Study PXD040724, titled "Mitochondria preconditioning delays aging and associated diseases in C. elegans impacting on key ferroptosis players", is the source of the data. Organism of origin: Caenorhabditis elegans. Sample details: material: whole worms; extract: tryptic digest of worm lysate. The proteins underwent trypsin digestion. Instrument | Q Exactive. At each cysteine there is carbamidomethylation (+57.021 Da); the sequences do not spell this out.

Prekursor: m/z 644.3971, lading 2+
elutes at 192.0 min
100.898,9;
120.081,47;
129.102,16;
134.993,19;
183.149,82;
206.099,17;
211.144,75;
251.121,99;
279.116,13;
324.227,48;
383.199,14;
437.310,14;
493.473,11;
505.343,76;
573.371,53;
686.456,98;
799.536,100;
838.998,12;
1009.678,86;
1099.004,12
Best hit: MFPLLLTALLR
Probability correct: 0.90
Elemental formula: C62H106N14O13S
Explained intensity: 88%
Backbone bonds with an ion: 4 of 10
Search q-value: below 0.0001
Order not fixed by the main ion series: M1-F2, P3-L4, T7-R11
Fragment ions: {"799.536": "y7", "251.121": "a2", "686.456": "y6", "1009.678": "y9", "183.149": "int. PL-CO", "505.343": "y9++", "211.144": "int. PL", "573.371": "y5", "324.227": "int. PLL", "120.081": "imm(F)", "437.310": "int. PLLL", "279.116": "b2"}